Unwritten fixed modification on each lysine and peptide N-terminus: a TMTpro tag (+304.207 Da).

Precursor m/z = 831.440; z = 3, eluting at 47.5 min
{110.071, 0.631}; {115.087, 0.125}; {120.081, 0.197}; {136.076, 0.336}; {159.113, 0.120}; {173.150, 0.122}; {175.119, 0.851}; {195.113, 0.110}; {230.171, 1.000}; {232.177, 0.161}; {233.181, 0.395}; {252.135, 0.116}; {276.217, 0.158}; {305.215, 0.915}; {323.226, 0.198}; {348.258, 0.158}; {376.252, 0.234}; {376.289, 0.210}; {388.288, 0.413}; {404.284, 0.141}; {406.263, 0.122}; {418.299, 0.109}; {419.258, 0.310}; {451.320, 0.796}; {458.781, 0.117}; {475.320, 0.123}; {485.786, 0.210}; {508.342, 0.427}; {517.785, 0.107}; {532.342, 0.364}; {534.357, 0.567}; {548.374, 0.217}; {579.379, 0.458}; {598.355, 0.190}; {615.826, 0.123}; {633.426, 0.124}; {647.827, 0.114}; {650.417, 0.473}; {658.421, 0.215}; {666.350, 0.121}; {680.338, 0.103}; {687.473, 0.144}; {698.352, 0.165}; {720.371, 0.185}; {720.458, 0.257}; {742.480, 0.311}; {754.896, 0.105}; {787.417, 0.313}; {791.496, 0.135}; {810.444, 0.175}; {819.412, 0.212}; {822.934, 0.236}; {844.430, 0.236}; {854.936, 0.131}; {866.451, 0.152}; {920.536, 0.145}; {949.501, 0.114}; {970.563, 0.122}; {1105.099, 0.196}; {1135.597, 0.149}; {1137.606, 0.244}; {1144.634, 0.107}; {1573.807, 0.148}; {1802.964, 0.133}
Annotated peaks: 451.320 y1; 598.355 y2; 406.263 b1; 517.785 b6 2+; 647.827 b8 2+; 698.352 b9 2+; 754.896 b10 2+; 819.412 b11 2+; 854.936 b12 2+; 534.357 y2-CH4SO; 633.426 y3-CH4SO; 720.458 y4-CH4SO; 791.496 y5-CH4SO; 920.536 y6-CH4SO; 658.421 b3-NH3; 970.563 b6-CH4SO; 305.215 whole tag
Peptide candidates:
1) TIRPM(ox)DMETIEASVM(ox)K (prob. 0.85)
Chemical formula: C93[13C]14H184N22[15N]4O34S3
Explained intensity: 27%
Bond coverage: 9 of 15
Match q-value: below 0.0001
Protein: Pyruvate dehydrogenase E1 component subunit beta, mitochondrial (PDHB, P11177)
Species: Homo sapiens
Neutral mass: 2491.298 Da
Order taken from the database: I2-D6, M7-E8, S13-V14

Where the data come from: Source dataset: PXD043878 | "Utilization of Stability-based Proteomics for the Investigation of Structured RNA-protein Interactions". Species of origin: Homo sapiens. Recorded for this sample: strain: LNCaP; material: nuclear lysate. The digesting enzyme was trypsin. MS2 spectra: HCD, acquired on Orbitrap Exploris 480.